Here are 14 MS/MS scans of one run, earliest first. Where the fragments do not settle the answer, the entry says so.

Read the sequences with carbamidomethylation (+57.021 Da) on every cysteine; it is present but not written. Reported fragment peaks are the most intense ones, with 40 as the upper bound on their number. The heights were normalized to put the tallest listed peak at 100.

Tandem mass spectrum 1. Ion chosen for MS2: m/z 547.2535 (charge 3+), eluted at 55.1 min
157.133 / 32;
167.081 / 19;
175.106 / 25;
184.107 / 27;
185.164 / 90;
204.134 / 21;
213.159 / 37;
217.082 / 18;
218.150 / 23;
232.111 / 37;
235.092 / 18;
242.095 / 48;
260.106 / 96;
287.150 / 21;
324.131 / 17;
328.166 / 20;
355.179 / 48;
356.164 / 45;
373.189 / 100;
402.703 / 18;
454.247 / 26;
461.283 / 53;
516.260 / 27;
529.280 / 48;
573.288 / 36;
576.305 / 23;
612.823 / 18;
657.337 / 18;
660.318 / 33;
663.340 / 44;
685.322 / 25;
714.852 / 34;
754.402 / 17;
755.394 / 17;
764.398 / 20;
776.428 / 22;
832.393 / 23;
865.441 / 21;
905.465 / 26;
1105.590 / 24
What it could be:
* ALDRDNFM(ox)SPEEAK selected as M+1, probability 85%
Calculated monoisotopic mass: 1637.7355 Da
Observed mass: 1638.739 Da (M+1 peak)
Fragment ions:
a2	157.133
y2	218.150
y5++	287.150
y5	573.288
y6	660.318
b6	685.322
b7	832.393

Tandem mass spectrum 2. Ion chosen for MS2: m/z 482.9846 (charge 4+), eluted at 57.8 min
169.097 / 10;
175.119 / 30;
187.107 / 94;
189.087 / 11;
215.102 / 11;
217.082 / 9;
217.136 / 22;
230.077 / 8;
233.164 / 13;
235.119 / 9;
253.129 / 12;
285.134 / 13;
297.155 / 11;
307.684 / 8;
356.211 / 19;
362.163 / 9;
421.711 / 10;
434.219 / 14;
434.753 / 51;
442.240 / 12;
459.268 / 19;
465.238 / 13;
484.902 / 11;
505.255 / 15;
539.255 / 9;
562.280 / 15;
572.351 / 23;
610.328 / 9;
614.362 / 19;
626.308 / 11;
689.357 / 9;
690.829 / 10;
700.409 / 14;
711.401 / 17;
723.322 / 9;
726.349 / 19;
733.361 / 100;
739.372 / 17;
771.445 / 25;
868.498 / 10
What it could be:
* DTFIAEQGHGMGRPGQAR selected as M+1, probability 90%
Calculated monoisotopic mass: 1926.9119 Da
Observed mass: 1927.909 Da (M+1 peak)
Fragment ions:
y1	175.119
a2	189.087
b2	217.082
y9++	465.238
y11++	562.280
y12++	626.308
y13++	690.829
y14++	726.349

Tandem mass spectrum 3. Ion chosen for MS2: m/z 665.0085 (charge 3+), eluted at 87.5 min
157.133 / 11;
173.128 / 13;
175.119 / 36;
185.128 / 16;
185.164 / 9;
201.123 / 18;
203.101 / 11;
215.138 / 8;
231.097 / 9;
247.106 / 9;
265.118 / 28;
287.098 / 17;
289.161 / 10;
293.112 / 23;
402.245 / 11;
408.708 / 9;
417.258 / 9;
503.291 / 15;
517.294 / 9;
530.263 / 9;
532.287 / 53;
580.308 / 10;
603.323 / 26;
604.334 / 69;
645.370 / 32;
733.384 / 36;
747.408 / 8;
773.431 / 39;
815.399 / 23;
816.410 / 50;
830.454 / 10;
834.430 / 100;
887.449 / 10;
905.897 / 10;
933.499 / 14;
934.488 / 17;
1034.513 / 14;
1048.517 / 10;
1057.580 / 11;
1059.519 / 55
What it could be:
* RIFDLQGNDVTETTLNR selected as M+1, probability 99%
Calculated monoisotopic mass: 1991.0072 Da
Observed mass: 1992.004 Da (M+1 peak)
Fragment ions:
int(VT-CO)	173.128
y1	175.119
int(VT)	201.123
int(TT)	203.101
int(TL)	215.138
int(TE)	231.097
int(GND)	287.098
y2	289.161
y3	402.245
b3	417.258
y4	503.291
b9++	530.263
b4	532.287
y5	604.334
b5	645.370
y6	733.384
b6	773.431
b7	830.454
y7	834.430
y8	933.499
y9	1048.517
b9	1059.519

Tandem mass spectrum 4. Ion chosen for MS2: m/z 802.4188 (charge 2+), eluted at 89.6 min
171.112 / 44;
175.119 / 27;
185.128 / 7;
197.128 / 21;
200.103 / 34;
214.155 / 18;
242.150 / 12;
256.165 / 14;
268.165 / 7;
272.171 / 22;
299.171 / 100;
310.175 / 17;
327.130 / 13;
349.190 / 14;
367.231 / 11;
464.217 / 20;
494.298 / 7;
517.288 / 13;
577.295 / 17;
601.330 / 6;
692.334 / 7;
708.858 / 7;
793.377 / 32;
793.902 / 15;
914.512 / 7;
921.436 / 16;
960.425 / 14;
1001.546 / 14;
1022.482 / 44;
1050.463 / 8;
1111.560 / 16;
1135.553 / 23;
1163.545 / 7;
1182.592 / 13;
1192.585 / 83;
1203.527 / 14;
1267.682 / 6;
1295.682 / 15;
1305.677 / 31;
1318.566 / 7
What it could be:
* VAQIGLTQTDIDAMK, probability 99%
Calculated monoisotopic mass: 1602.8287 Da
Precursor error: -3.5 ppm
Observed mass: 1602.823 Da
Fragment ions:
b2	171.112
int(AQ)	200.103
int(QI-CO)	214.155
int(QI)	242.150
b3	299.171
y3	349.190
y4	464.217
y5	577.295
y6	692.334
y13-NH3++	708.858
y7	793.377
parent-NH3++	793.902
y8	921.436
y9	1022.482
y10	1135.553
y11	1192.585
y12	1305.677

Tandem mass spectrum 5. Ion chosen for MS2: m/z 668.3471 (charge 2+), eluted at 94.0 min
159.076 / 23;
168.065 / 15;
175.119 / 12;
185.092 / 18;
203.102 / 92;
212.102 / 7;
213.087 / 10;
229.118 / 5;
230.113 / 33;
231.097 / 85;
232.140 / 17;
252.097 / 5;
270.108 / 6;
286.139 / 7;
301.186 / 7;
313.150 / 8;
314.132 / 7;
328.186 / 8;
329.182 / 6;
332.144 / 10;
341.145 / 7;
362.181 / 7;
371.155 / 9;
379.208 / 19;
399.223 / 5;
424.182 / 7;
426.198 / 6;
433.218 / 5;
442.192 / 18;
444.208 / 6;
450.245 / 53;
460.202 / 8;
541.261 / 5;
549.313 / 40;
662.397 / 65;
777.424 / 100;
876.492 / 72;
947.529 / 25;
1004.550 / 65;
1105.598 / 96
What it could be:
* TETGAVDLVAFGR, probability 99%
Calculated monoisotopic mass: 1334.6830 Da
Precursor error: -2.5 ppm
Observed mass: 1334.680 Da
Fragment ions:
int(TG)	159.076
y1	175.119
a2	203.102
int(TGA-H2O)	212.102
b2-H2O	213.087
int(DL)	229.118
int(TGA)	230.113
b2	231.097
y2	232.140
int(AVD)	286.139
b3-H2O	314.132
int(VDL)	328.186
int(TGAV)	329.182
b3	332.144
y3-NH3	362.181
b4-H2O	371.155
y3	379.208
int(AVDL)	399.223
y4-NH3	433.218
b5-H2O	442.192
y4	450.245
b5	460.202
b6-H2O	541.261
y5	549.313
y6	662.397
y7	777.424
y8	876.492
y9	947.529
y10	1004.550
y11	1105.598

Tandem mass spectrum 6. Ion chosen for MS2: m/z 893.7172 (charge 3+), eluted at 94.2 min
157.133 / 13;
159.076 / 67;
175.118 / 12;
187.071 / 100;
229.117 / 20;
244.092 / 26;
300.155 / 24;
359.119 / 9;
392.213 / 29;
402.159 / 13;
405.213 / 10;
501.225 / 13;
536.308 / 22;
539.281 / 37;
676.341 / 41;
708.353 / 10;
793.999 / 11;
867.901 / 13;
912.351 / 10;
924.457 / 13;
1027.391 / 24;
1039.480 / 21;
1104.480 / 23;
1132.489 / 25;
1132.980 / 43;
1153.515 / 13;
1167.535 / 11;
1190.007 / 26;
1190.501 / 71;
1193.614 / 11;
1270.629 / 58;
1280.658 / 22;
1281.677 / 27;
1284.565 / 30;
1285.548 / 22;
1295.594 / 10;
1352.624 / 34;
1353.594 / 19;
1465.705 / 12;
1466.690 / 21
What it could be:
* DALDGGEGDDHMLGGAGADTFHFSTGK selected as M+1, probability 90%
Calculated monoisotopic mass: 2677.1351 Da
Observed mass: 2678.130 Da (M+1 peak)
Fragment ions:
a2	159.076
b2	187.071
int(LD)	229.117
int(GGE)	244.092
b3	300.155
int(DGGE)	359.119
y4	392.213
y5	539.281
y6	676.341
y8	924.457
y9	1039.480
y23++	1132.489
y11	1167.535
y24++	1190.007
y24++ isotope	1190.501
y13	1295.594
y14	1352.624
y15	1465.705

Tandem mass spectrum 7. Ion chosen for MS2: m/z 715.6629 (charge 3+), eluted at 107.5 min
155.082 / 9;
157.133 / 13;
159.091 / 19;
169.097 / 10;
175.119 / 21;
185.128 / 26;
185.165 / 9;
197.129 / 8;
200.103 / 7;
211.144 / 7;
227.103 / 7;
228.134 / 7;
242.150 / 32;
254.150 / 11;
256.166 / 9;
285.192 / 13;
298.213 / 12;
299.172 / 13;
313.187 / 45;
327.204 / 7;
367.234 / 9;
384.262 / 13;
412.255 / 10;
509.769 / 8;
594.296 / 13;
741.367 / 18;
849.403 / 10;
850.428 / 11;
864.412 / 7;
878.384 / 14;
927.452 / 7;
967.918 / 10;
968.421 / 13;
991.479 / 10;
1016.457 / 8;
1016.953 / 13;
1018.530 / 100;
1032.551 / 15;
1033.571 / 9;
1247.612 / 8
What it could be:
* IPANLQDSDNQWFGFSQR with a sodium ion in place of a proton (+21.982 Da); the site is not settled, probability 40%
Observed mass: 2143.967 Da
Fragment ions:
W immonium	159.091
y1	175.119
b2	211.144
y5	594.296
y6	741.367
y7	927.452
y16++	967.918
y16++ isotope	968.421
y17++	1016.457
y17++ isotope	1016.953

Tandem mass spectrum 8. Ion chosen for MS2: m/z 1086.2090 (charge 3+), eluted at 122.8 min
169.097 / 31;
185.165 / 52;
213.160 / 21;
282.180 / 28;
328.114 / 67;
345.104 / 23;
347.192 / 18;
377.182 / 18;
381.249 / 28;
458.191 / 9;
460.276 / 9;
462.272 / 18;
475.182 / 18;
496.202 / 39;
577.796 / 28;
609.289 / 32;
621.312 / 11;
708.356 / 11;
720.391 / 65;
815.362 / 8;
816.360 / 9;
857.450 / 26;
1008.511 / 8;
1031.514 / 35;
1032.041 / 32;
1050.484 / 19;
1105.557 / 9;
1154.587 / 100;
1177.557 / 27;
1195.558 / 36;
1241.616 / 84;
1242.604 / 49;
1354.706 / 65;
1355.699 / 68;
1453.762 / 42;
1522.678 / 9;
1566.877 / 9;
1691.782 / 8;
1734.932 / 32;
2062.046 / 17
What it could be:
* VIGGYN(deam)GGDITFPDDPALVLSPAEHPYLAEK, probability 60%
* VIGGYNGGDITFPDDPALVLSPAEHPYLAEK selected as M+1, probability 10%
The 1 Da shift has two readings: isotope or deamidation.
Observed mass: 3255.605 Da
Fragment ions for the first candidate:
int(PA)	169.097
a2	185.165
b2	213.160
int(PAL)	282.180
int(PDD)	328.114
int(N(deam)GGD)	345.104
y3	347.192
int(PALV)	381.249
y4	460.276
int(FPDD)	475.182
int(PDDPA)	496.202
y10++	577.796
int(PDDPAL)	609.289
y11++	621.312
y6	720.391
b9-H2O	816.360
y7	857.450
y10	1154.587
b12-H2O	1177.557
b12	1195.558
y11	1241.616
y12	1354.706
y12 isotope	1355.699
y13	1453.762
b15	1522.678
y16	1734.932
y19	2062.046

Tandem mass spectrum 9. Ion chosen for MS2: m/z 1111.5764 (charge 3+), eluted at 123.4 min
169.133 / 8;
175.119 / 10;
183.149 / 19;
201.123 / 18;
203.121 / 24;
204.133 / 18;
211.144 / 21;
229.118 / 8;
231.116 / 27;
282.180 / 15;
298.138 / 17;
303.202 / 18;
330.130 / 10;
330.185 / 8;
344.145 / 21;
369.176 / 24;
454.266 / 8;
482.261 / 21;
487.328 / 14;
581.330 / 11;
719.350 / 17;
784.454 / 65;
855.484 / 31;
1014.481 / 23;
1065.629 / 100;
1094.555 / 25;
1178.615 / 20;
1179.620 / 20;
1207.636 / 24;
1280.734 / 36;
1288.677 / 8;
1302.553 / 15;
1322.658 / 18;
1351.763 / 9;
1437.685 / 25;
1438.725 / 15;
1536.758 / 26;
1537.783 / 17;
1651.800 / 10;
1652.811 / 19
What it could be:
* VMVLLHESGQLDDVDLDTAGGTPLAPAEALVGK selected as M+1, probability 99%
Calculated monoisotopic mass: 3330.7017 Da
Observed mass: 3331.707 Da (M+1 peak)
Fragment ions:
int(PL-CO)	183.149
int(LD-CO)	201.123
a2	203.121
y2	204.133
int(PL)	211.144
int(LD)	229.118
b2	231.116
int(PLA)	282.180
int(PAE)	298.138
y3	303.202
int(DDV)	330.130
b3	330.185
int(LDD)	344.145
int(APAE)	369.176
int(PAEAL)	482.261
y5	487.328
int(PAEALV)	581.330
b13++	719.350
y8	784.454
y9	855.484
y11	1065.629
b10	1094.555
b11	1207.636
y14	1280.734
b12	1322.658
y15	1351.763
b13	1437.685
b14	1536.758
b15	1651.800
b15 isotope	1652.811

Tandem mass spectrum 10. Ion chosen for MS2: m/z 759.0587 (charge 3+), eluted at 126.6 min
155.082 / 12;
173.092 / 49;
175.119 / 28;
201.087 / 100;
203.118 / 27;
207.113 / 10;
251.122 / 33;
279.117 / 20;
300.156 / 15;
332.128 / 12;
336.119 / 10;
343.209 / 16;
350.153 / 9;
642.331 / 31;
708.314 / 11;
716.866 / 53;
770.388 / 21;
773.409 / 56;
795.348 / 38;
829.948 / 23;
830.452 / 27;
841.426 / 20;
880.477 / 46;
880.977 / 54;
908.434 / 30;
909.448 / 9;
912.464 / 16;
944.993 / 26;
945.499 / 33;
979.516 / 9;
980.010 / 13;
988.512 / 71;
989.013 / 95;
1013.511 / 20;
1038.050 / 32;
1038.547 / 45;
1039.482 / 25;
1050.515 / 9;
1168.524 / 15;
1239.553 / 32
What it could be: unknown
Observed mass: 2274.154 Da

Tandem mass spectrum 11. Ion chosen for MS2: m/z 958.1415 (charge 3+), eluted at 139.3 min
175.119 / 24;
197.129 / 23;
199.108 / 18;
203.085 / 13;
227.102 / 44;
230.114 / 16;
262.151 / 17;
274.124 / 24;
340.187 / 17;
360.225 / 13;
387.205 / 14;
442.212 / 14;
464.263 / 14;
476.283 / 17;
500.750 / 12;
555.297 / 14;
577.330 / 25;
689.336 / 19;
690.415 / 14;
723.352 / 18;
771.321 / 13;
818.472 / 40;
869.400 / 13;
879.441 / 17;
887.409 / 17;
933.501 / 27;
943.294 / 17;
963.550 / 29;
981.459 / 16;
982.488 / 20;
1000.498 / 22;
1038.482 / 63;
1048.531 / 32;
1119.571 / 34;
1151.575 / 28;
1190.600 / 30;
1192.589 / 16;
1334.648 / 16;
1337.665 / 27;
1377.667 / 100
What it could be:
* AMALASVGDFEGAEALFAADDGALTTISR selected as M+2, probability 90%
Calculated monoisotopic mass: 2869.3804 Da
Observed mass: 2871.403 Da (M+2 peak)
Fragment ions:
y1	175.119
b2	203.085
y2	262.151
b3	274.124
b4	387.205
y4	476.283
y5	577.330
y6	690.415
y8	818.472
y9	933.501
y10	1048.531
y11	1119.571
y12	1190.600
y27++	1334.648
y13	1337.665

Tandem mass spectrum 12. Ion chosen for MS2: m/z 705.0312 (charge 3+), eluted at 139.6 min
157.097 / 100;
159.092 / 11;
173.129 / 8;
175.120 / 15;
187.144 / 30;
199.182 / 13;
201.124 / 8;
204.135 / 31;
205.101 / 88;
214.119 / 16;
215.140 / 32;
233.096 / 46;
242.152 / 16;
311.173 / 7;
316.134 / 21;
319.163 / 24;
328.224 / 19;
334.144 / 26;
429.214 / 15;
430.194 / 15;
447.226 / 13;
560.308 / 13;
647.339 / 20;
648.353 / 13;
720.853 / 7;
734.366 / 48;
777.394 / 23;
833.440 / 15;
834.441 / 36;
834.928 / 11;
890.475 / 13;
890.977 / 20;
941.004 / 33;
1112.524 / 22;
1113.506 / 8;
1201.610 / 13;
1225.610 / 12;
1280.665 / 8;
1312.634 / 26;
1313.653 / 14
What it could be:
* TMTLLLQSLGAEVSSLQDGK plus a sodium ion in place of a proton (+21.982 Da), site not determined, probability 90%
Observed mass: 2112.072 Da
Fragment ions:
int(SL-CO)	173.129
int(TL-CO)	187.144
int(SL)	201.124
y2	204.135
a2	205.101
int(TL)	215.140
b2	233.096
int(LQ)	242.152
b3-H2O	316.134
y3	319.163
int(TLL)	328.224
b3	334.144
b4-H2O	429.214
y4-NH3	430.194
b4	447.226
b5	560.308
y6	647.339
y14++	720.853
y7	734.366
y15++	777.394
y8	833.440
y17++	890.475
y17++ isotope	890.977
y18++	941.004
y11	1112.524
y12	1225.610
b12	1280.665
y13	1312.634

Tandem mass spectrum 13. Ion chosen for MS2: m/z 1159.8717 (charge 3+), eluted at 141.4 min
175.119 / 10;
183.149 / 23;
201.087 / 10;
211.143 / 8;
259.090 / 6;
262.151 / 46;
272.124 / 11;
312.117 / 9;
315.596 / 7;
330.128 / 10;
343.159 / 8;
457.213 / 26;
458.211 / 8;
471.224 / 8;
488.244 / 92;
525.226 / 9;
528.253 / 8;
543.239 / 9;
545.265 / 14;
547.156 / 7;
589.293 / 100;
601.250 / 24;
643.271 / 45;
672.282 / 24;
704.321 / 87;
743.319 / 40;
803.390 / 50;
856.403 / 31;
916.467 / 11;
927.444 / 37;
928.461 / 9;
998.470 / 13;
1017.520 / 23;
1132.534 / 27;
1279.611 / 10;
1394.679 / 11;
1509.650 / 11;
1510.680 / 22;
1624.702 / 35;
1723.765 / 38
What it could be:
* EEAEAAAALAAPIMDADIVDDDFDTLVDTPESR selected as M+1, probability 99%
Calculated monoisotopic mass: 3475.5825 Da
Observed mass: 3476.593 Da (M+1 peak)
Fragment ions:
y1	175.119
int(PI-CO)	183.149
int(EA)	201.087
int(PI)	211.143
b2	259.090
y2	262.151
int(AEA)	272.124
b3-H2O	312.117
b3	330.128
int(AEAA)	343.159
int(PIMD)	457.213
y4-NH3	471.224
y4	488.244
y5	589.293
b6	601.250
int(PIMDAD)	643.271
b7	672.282
y6	704.321
b8	743.319
y7	803.390
b9	856.403
y8	916.467
b10	927.444
b11	998.470
y9	1017.520
y10	1132.534
y11	1279.611
y13	1509.650
y14	1624.702
y15	1723.765

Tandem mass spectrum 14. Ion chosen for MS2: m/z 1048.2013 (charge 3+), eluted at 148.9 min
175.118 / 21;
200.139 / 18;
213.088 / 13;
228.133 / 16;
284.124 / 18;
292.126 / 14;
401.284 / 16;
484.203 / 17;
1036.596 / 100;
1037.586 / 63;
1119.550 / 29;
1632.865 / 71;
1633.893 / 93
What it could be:
* NLEGFKPDFAYQVPDAEALPYIFDLLR selected as M+1, probability 60%
Observed mass: 3141.582 Da (M+1 peak)
Fragment ions:
y1	175.118
a2	200.139
int(PD)	213.088
b2	228.133
int(PDA)	284.124
y3	401.284
int(PDAEA)	484.203
y8	1036.596
b10	1119.550
y14	1632.865

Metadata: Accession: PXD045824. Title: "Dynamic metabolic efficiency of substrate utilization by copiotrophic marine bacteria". The study's record names Alteromonas macleodii and Ruegeria pomeroyi DSS-3. Sample details: strain: DSS-3; material: cells; medium: acetate. For digestion, trypsin was used. Note that the instrument was Orbitrap Fusion.